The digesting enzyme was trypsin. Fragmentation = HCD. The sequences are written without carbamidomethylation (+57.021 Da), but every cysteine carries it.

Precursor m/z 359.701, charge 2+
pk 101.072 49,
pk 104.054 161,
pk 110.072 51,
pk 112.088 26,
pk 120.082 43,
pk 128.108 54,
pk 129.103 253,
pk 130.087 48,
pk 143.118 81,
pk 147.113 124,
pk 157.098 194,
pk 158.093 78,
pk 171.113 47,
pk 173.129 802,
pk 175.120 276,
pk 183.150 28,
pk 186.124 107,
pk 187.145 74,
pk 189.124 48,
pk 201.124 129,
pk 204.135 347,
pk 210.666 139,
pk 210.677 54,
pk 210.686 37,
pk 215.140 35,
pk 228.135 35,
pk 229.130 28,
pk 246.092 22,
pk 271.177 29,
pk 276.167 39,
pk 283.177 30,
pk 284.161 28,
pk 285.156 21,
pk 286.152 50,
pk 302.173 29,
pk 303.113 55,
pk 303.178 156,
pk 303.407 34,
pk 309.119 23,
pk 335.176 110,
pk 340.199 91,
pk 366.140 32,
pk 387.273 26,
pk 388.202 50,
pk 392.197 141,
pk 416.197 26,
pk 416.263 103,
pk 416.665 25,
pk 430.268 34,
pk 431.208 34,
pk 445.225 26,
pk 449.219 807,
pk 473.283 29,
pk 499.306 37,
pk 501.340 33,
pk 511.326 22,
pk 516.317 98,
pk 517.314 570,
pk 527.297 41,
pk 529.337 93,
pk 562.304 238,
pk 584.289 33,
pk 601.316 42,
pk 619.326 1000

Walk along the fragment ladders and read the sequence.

A neutral mass of 717.387 Da follows from the precursor at m/z 359.701 with charge 2+.

y ions, from the C-terminus, starting at water plus a proton (19.018):
y1 147.113: +128.095 = K
y2 204.135: +57.022 = G
y3 335.176: +131.041 = M
y4 392.197: +57.021 = G
y5 449.219: +57.022 = G
y6 562.304: +113.085 = L/I
y7 619.326: +57.022 = G
Gap from the last y ion to MH+: 99.07 = V

Sequence matched: VGIGGMGK (theoretical mass 717.384 Da). The steps do not tell L from I, so the letters chosen there are not shown by the ladders.

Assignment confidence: 99%
Marked peaks: 147.113 (y1), 204.135 (y2), 335.176 (y3), 392.197 (y4), 449.219 (y5), 562.304 (y6), 619.326 (y7), 157.098 (b2), 130.087 (y1-17), 186.124 (y2-18), 129.103 (a2), 143.118 (int. GI-28), 171.113 (int. GI), 228.135 (int. GIG), 246.092 (int. GGM), 285.156 (int. GIGG), 303.113 (int. GGMG), 104.054 (imm. M)